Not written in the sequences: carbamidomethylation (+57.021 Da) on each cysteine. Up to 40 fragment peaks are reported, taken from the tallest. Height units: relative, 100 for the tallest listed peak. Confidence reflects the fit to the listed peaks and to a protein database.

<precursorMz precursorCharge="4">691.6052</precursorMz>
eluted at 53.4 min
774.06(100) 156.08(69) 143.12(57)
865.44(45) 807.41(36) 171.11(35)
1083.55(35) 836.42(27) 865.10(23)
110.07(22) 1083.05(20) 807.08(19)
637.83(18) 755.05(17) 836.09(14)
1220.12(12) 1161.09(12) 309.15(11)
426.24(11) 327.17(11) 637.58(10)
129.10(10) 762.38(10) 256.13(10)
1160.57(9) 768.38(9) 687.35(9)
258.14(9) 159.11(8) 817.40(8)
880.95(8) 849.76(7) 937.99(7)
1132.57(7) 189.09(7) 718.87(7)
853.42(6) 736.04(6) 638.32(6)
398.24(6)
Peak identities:
- 110.07: imm. H
- 143.12: a2
- 156.08: y1
- 171.11: b2
- 189.09: ST internal
- 258.14: b3
- 327.17: b4-H2O
- 426.24: b5-H2O
- 687.35: precursor-NH3^4
- 736.04: y20^3
- 755.05: y21^3
- 774.06: y22^3
- 807.08: y23^3
- 807.41: y23^3 M+1
- 836.09: y24^3
- 836.42: y24^3 M+1
- 865.10: y25^3
- 865.44: y25^3 M+1
- 880.95: y15^2
- 1160.57: y22^2
Shortlist: {"GLSSVGGGSSTIKYTTTSSSSRKSYKH": "strong"}
Monoisotopic mass: 2762.3835 Da | Precursor error: +3.0 ppm | Bond coverage: 8 of 26 | Residues the ladder does not order: G1-L2, G8-I12, K13-K26

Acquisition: Source organism: Homo sapiens. MS2 fragmentation method: HCD.